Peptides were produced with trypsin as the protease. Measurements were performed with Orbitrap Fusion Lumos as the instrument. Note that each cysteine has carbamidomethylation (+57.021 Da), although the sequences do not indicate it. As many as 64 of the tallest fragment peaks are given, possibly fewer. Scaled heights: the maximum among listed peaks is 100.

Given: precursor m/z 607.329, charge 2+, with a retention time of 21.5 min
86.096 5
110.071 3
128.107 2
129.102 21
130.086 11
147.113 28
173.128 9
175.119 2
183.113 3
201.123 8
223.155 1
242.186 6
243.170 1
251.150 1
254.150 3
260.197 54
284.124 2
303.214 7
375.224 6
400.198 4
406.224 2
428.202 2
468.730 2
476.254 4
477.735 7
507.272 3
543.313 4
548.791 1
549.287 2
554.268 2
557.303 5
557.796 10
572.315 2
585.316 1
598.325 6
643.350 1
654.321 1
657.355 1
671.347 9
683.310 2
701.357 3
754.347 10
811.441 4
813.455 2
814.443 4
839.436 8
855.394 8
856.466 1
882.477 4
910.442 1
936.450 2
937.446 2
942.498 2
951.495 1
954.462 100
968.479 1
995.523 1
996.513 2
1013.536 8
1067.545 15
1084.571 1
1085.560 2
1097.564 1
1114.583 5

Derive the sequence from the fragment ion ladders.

The precursor sits at m/z 607.329 with charge 2+, so the neutral mass is 1212.643 Da.

y ions in order from the C-terminus, measured from water plus a proton (19.018):
y1 147.113: +128.095 = K
y2 260.197: +113.084 = L/I
y3 375.224: +115.027 = D
y5 543.313: +168.089 = a gap (could be A + P, in either order)
y6 657.355: +114.042 = N
y7 813.455: +156.100 = R
y8 942.498: +129.043 = E
y9 1013.536: +71.038 = A
y10 1114.583: +101.047 = T
Interval from the last y ion to the full peptide (MH+): 99.07 = V

b ladder, starting at 1.007 for a proton, read from the N-terminus:
b2 201.123: +200.116 = a gap (could be L/I + S, or T + V, in either order)
b? 557.303: +356.180 = a stretch of undetermined residues
b? 671.347: +114.044 = N
b? 839.436: +168.089 = a gap (could be A + P, in either order)
b? 954.462: +115.026 = D
b? 1067.545: +113.083 = L/I
From the end of the b ladder to the whole peptide (MH+, less water): 128.10 = K

So far the sequence reads VTAERN<gap 168.089>DLK, with masses in place of the unread parts. L = Leu or Ile.

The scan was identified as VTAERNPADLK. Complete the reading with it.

PA accounts for the 168.089 gap (calc. 168.090).
The peptide's calculated mass is 1212.646 Da.

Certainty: 99%
Assigned peaks: y1 147.113, y2 260.197, y3 375.224, y5 543.313, y6 657.355, y7 813.455, y8 942.498, y9 1013.536, y9(2+) 507.272, y10 1114.583, y10(2+) 557.796, b2 201.123, b5 557.303, b6 671.347, b8 839.436, b9 954.462, b9(2+) 477.735, b10 1067.545, y1-H2O 129.102, y1-NH3 130.086, y2-H2O 242.186, y2-NH3 243.170, y9-H2O 995.523, y9-NH3 996.513, y10-NH3 1097.564, y10-H2O(2+) 548.791, y10-NH3(2+) 549.287, b2-H2O 183.113, b3-H2O 254.150, b6-NH3 654.321, b9-H2O 936.450, b9-H2O(2+) 468.730, a2 173.128, a6 643.350, a8 811.441, parent-H2O(2+) 598.325, int PAD 284.124, imm L/I 86.096, b9-H2O iso1 937.446
Likely interfering peptide: YVHIEGPDKR/2 at m/z 607.32, with y1 175.119, y2 303.214, b3 400.198, y5 572.315, y6 701.357, y7 814.443, y8 951.495